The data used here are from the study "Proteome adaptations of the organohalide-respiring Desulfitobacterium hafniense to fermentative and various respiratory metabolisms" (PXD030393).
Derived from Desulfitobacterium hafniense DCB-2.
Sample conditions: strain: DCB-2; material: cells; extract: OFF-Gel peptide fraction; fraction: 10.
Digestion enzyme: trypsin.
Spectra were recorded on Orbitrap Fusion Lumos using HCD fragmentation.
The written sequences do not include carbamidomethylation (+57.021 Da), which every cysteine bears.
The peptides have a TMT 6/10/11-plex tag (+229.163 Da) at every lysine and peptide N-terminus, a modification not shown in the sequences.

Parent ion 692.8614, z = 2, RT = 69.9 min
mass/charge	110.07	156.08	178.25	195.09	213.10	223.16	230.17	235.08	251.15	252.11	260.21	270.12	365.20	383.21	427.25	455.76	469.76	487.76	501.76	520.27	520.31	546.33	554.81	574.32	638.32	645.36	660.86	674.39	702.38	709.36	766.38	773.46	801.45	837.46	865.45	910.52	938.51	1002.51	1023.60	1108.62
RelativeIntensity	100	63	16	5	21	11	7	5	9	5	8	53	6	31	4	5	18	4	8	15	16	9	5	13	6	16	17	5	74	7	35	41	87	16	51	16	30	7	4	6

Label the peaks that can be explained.
110.07 -> Imm-H | 801.45 -> b7-CH4SO | 702.38 -> b6-CH4SO | 156.08 -> y1 | 270.12 -> y3 | 865.45 -> b7 | 766.38 -> b6 | 383.21 -> y4 | 938.51 -> b8-CH4SO | 213.10 -> y2 | 660.86 -> precursor-CH4SO++ | 645.36 -> b5-CH4SO | 837.46 -> a7 | 520.27 -> y5 | 574.32 -> b4-CH4SO | 223.16 -> int. HI-CO | 251.15 -> int. HI | 501.76 -> b8++ | 1002.51 -> b8 | 230.17 -> whole tag | 709.36 -> b5 | 365.20 -> y4-H2O | 638.32 -> b4 | 1108.62 -> b10-CH4SO | 195.09 -> y2-H2O | 252.11 -> y3-H2O | 427.25 -> b3-CH4SO

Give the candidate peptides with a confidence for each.
1. GM[Oxidation]GFAGVHIGGH: high, 99%

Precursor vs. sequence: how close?
A theoretical m/z of 692.8533 puts the error at +11.7 ppm.

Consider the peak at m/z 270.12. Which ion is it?
Peak m/z 270.12 -> y3: the last 3 residues (GGH), charge 1+.

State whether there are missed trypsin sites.
No.